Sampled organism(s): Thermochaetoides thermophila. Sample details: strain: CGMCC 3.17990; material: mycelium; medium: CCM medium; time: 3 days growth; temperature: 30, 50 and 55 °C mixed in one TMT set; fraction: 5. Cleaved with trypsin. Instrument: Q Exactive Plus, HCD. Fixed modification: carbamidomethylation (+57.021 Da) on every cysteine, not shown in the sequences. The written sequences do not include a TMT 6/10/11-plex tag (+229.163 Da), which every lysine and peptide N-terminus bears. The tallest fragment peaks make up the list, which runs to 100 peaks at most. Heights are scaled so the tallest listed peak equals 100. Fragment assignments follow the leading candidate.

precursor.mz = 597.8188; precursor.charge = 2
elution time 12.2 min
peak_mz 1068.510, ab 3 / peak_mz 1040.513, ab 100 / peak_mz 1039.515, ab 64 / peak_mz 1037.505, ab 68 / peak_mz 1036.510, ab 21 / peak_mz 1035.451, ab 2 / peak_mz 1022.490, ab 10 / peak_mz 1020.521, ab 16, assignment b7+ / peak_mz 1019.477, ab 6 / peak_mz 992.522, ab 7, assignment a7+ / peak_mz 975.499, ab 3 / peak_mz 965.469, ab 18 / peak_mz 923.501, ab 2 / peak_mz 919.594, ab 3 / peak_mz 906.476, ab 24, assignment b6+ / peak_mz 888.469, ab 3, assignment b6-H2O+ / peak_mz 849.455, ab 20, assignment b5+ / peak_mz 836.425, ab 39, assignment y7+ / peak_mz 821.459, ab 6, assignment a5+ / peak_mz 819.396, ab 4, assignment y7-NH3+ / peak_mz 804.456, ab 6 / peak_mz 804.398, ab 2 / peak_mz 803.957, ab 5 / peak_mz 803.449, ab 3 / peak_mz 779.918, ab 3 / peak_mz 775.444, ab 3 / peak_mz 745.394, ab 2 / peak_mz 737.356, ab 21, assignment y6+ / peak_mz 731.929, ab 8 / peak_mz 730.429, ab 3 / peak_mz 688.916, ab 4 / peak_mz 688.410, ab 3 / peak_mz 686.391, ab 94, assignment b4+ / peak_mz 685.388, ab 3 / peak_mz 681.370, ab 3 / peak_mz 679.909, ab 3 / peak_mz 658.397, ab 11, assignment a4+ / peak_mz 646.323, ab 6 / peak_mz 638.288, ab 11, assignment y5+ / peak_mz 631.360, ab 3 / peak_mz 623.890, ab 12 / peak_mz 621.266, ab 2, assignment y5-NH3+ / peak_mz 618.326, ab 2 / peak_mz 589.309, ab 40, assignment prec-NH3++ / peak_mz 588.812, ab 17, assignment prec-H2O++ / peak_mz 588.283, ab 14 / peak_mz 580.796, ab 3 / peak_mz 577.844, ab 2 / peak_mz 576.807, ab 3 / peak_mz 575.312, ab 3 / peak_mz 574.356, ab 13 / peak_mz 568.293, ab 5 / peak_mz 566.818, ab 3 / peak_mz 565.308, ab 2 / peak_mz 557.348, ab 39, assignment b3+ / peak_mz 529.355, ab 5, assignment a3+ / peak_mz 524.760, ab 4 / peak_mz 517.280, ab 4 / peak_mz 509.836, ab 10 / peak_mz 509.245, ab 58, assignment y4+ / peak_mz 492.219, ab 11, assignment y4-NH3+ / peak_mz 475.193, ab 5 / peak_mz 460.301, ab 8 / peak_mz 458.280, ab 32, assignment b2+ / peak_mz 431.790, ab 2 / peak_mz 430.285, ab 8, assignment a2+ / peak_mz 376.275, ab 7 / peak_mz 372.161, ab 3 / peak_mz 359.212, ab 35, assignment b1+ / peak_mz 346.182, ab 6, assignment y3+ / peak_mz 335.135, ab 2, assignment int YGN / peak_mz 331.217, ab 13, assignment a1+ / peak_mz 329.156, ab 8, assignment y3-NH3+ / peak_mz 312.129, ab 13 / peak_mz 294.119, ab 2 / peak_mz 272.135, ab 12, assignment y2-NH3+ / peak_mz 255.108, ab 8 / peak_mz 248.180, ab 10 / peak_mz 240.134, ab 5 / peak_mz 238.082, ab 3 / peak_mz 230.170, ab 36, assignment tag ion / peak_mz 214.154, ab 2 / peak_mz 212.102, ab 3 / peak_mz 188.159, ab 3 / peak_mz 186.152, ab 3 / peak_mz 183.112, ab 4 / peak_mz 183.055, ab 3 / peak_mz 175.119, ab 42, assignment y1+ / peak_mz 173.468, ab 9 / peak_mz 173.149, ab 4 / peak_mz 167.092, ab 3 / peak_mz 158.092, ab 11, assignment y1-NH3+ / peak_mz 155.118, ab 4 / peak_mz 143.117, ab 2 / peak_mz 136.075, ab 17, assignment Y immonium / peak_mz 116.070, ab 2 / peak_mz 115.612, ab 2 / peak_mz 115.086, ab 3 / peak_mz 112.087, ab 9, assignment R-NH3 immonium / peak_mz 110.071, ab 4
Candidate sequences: {"EVVEYGNR": "99%"}
Formula: C49[13C]4H84N13[15N]O17 | Monoisotopic mass: 1193.6243 Da | Mass error: -1.1 ppm | Cleavages seen: 7 of 7 | Protein: Calcium-transporting ATPase (CTHT_0054200, G0SBN4) | Position in protein: 538-545 | Measured neutral mass: 1193.623 Da | Order taken from the database: none